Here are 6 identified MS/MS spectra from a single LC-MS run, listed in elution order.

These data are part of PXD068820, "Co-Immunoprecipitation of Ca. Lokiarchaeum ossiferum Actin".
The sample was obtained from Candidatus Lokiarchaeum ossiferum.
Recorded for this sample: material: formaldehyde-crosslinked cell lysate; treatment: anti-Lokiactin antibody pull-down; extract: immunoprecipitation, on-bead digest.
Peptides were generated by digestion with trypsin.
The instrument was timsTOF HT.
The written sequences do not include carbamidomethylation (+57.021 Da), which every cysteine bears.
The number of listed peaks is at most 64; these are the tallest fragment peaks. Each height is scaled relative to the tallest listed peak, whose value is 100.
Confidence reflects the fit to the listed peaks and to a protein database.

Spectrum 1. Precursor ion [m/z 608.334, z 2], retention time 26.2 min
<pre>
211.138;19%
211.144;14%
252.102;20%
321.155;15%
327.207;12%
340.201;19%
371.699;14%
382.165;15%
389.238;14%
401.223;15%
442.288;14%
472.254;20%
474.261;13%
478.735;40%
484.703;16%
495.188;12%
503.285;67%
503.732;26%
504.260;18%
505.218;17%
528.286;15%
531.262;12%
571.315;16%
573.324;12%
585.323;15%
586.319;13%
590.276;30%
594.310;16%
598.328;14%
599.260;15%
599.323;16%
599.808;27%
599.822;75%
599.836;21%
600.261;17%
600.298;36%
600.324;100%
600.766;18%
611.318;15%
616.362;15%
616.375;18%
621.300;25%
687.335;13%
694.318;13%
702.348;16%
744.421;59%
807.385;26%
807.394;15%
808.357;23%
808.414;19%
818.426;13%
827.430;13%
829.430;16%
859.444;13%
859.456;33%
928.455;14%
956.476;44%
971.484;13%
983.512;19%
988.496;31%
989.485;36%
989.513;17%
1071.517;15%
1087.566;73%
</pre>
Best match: KVEDQINELK (prob. 0.99)
Annotation: 211.144: b2-NH3 | 389.238: y3 | 478.735: b8++ | 503.285: y4 | 599.323: prec-H2O++ | 599.822: prec-NH3++ | 600.298: b5 | 616.362: y5 | 744.421: y6 | 827.430: b7 | 859.456: y7 | 956.476: b8 | 971.484: y8-NH3 | 988.496: y8 | 1087.566: y9

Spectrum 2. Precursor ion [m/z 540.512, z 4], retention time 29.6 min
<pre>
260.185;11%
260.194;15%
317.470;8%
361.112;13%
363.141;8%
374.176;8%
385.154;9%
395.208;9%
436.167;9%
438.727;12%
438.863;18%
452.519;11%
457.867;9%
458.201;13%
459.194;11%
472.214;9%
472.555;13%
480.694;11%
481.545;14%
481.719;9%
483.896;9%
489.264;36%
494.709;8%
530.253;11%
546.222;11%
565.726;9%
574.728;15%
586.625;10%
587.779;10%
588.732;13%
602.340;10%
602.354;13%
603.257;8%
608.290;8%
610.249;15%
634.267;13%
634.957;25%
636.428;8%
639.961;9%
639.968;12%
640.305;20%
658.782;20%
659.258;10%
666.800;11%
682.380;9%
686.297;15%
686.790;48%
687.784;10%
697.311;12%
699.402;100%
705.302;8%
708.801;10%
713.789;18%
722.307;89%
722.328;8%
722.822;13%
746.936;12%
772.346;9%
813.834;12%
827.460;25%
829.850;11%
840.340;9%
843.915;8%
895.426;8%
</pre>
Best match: QICAEHNLDHNGAPIGGDIK (prob. 0.90)
Annotation: 260.194: y2 | 385.154: b3-NH3 | 489.264: y5 | 586.625: y17+++ | 602.354: y6 | 639.968: y18+++ | 640.305: y18+++ isotope | 666.800: b11++ | 682.380: y7-NH3 | 686.297: b12-H2O++ | 686.790: b12-NH3++ | 699.402: y7 | 722.307: b13-NH3++ | 827.460: y9 | 843.915: y16++

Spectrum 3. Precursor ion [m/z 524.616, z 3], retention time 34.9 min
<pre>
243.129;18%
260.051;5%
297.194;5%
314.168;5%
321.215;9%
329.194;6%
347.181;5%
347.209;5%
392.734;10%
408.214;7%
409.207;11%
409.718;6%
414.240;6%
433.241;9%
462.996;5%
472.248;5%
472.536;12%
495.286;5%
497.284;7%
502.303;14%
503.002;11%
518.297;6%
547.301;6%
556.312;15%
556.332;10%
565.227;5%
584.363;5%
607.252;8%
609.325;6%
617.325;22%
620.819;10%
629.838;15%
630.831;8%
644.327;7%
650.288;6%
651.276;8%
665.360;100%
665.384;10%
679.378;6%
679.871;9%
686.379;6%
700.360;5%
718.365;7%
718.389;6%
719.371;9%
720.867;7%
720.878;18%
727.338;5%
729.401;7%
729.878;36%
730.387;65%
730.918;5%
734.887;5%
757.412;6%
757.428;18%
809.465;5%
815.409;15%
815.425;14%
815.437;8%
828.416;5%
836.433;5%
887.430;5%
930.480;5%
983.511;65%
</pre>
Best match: LEAFKPAPTDEVVR (prob. 0.99)
Annotation: 314.168: b3 | 347.209: int. AFK | 408.214: y7++ | 502.303: y4 | 547.301: y10-H2O++ | 556.312: y10++ | 617.325: y5 | 629.838: y11++ | 665.360: y12++ | 686.379: b6 | 700.360: y6-H2O | 718.365: y6 | 720.878: y13-H2O++ | 729.878: y13++ | 757.428: b7 | 815.425: y7 | 983.511: y9

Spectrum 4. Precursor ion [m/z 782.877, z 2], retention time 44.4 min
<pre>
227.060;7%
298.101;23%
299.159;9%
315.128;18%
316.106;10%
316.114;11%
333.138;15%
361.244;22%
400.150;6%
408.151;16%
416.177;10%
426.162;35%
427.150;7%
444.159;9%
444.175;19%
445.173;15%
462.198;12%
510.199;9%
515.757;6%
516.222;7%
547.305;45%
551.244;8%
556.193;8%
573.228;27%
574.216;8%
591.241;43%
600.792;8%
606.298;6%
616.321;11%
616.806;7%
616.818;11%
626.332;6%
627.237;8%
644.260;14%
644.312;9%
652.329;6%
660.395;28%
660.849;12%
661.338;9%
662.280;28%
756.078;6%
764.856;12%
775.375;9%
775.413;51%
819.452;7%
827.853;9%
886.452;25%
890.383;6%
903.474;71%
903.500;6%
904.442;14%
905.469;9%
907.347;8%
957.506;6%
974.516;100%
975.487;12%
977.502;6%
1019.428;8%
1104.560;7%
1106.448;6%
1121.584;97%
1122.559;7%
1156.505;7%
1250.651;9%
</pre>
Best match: EDAQFAQDLGETLK (prob. 0.99)
Annotation: 298.101: b3-H2O | 315.128: int. DAQ | 316.114: b3 | 361.244: y3 | 416.177: a4 | 426.162: b4-H2O | 427.150: b4-NH3 | 444.175: b4 | 462.198: int. DAQF | 547.305: y5 | 573.228: b5-H2O | 574.216: b5-NH3 | 591.241: b5 | 616.321: y11-H2O++ | 616.806: y11-NH3++ | 616.818: y11-H2O++ isotope | 644.260: b6-H2O | 652.329: y12-NH3++ | 660.395: y6 | 660.849: y12++ | 662.280: b6 | 775.413: y7 | 886.452: y8-NH3 | 903.474: y8 | 957.506: y9-NH3 | 974.516: y9 | 1104.560: y10-NH3 | 1121.584: y10

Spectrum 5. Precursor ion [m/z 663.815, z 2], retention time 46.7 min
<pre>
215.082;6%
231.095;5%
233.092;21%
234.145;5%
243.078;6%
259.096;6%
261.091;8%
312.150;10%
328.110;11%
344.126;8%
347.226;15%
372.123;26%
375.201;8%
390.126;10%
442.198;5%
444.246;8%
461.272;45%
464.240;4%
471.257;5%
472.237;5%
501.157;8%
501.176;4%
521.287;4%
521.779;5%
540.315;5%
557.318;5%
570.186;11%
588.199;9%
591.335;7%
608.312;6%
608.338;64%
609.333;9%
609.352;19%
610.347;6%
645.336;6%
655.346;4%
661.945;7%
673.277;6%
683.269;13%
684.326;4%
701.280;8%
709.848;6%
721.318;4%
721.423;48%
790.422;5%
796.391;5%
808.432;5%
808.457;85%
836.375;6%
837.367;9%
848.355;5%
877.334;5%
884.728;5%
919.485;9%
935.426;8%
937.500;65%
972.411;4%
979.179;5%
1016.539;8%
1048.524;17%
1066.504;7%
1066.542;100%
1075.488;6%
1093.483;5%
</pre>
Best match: EMEESLFNLSK (prob. 0.99)
Annotation: 233.092: a2 | 234.145: y2 | 243.078: b2-H2O | 261.091: b2 | 347.226: y3 | 372.123: b3-H2O | 375.201: int. LFN | 444.246: y4-NH3 | 461.272: y4 | 588.199: b5-H2O | 608.338: y5 | 701.280: b6-H2O | 721.423: y6 | 808.457: y7 | 848.355: b7-H2O | 919.485: y8-H2O | 937.500: y8 | 1048.524: y9-H2O | 1066.542: y9 | 1075.488: b9-H2O | 1093.483: b9

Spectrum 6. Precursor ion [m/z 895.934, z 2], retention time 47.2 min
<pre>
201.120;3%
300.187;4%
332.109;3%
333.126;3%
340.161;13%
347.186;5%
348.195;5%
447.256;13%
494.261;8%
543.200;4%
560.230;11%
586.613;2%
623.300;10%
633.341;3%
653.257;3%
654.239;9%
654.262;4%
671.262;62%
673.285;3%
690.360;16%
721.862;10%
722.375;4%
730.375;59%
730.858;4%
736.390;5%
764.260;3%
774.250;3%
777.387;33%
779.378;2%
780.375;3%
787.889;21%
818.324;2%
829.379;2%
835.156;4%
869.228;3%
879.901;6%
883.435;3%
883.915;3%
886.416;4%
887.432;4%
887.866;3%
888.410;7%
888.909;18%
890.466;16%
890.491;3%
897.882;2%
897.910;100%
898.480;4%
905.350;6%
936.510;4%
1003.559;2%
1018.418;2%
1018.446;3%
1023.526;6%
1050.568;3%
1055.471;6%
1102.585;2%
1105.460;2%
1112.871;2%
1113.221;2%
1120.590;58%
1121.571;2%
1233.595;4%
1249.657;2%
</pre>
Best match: DTDPNQPSSIIEFAEK (prob. 0.99)
Annotation: 332.109: b3 | 340.161: int. PNQ | 347.186: y3 | 494.261: y4 | 543.200: b5 | 623.300: y5 | 653.257: b6-H2O | 654.239: b6-NH3 | 671.262: b6 | 721.862: y13-NH3++ | 730.375: y13++ | 736.390: y6 | 779.378: y14-NH3++ | 787.889: y14++ | 936.510: y8 | 1023.526: y9 | 1055.471: b10 | 1102.585: y10-H2O | 1120.590: y10